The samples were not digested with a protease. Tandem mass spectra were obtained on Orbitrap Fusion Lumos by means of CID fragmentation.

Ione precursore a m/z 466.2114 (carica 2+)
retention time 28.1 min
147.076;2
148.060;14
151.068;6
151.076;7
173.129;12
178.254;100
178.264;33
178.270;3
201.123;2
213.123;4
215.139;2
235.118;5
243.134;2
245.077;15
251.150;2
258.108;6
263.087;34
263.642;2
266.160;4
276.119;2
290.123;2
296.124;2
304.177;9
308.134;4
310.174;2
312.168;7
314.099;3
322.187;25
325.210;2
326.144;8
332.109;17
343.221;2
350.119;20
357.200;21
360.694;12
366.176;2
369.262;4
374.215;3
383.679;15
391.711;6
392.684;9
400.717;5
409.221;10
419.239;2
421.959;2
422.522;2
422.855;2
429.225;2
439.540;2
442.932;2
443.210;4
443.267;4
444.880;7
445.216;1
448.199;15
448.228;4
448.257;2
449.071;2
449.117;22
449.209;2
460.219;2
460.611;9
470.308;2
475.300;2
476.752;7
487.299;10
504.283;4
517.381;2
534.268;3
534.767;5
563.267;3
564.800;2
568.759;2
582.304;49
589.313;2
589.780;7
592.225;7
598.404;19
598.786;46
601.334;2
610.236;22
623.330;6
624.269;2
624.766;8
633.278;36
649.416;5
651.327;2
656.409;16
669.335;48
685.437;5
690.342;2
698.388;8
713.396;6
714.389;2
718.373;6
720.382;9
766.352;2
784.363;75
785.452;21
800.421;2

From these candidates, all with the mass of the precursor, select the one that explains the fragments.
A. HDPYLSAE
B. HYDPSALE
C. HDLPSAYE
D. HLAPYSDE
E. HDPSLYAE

D - HLAPYSDE.

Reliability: almost certain, 99%
Fragment assignments:
y(1)	148.06
y(2)-H2O	245.08
b(2)	251.15
y(2)	263.09
b(3)-H2O	304.18
b(3)	322.19
y(3)-H2O	332.11
y(3)	350.12
b(7)-H2O(2+)	383.68
b(7)(2+)	392.68
b(4)	419.24
b(5)	582.30
y(5)-H2O	592.23
y(5)	610.24
b(6)-H2O	651.33
b(6)	669.34
b(7)-H2O	766.35
b(7)	784.36